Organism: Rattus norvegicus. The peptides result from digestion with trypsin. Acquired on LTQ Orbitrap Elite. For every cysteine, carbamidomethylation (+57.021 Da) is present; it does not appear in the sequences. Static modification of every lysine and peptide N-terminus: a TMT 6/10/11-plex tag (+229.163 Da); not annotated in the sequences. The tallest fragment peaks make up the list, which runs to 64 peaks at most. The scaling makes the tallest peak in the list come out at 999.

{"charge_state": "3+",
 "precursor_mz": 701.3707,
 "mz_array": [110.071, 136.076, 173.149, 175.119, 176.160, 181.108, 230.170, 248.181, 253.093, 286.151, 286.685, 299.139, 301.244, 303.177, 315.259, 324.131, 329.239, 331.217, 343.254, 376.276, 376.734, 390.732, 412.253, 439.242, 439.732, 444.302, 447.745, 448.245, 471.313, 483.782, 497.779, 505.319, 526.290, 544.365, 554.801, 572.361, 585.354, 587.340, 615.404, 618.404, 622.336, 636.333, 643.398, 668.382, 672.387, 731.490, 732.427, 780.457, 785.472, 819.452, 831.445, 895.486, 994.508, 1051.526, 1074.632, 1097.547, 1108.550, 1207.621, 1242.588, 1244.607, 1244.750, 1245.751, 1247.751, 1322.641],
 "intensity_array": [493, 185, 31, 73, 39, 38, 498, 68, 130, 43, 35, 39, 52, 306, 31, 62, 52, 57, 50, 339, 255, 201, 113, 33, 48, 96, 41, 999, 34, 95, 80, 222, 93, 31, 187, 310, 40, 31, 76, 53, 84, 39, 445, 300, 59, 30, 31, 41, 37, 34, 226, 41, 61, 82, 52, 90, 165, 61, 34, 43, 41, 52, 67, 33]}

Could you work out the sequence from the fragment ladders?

The precursor, m/z 701.3707 with charge state 3+, has neutral mass 2101.090 Da.

y series, read from the C-terminus, beginning at water plus a proton (19.018):
y1 376.276: +357.258 = K(+229.16)
y2 505.319: +129.043 = E
y3 668.382: +163.063 = Y
y4 831.445: +163.063 = Y
y5 994.508: +163.063 = Y
y6 1051.526: +57.018 = G
y7 1108.550: +57.024 = G
y8 1207.621: +99.071 = V
y9 1322.641: +115.020 = D
MH+ - last y ion: 779.46 = an unassigned stretch

b series, N-terminal end first, starting from the mass of a proton (1.007):
b1 331.217: +330.210 = T with the terminal +229.16
b2 444.302: +113.085 = L/I
b3 572.361: +128.059 = Q
b4 643.398: +71.037 = A
b5 780.457: +137.059 = H
b6 895.486: +115.029 = D

The peptide that matches is TIQAHDVGGYYYEK, with a calculated mass of 2101.089 Da. Telling L from I takes more than these masses.

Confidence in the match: 99%
Identified fragments: 448.245 is b6^2+; 230.170 is tag ion; 110.071 is immonium H; 643.398 is b4; 376.276 is y1; 572.361 is b3; 668.382 is y3; 831.445 is y4; 505.319 is y2; 390.732 is b5^2+; 554.801 is b9^2+; 136.076 is immonium Y; 1108.550 is y7; 253.093 is internal-HD; 444.302 is b2; 526.290 is b8^2+; 1051.526 is y6; 497.779 is b7^2+; 615.404 is a4; 324.131 is internal-AHD; 994.508 is y5; 1207.621 is y8; 331.217 is b1; 439.732 is b6-17^2+; 895.486 is b6; 780.457 is b5; 636.333 is b10^2+; 1322.641 is y9; 439.242 is b6-18^2+; 544.365 is a3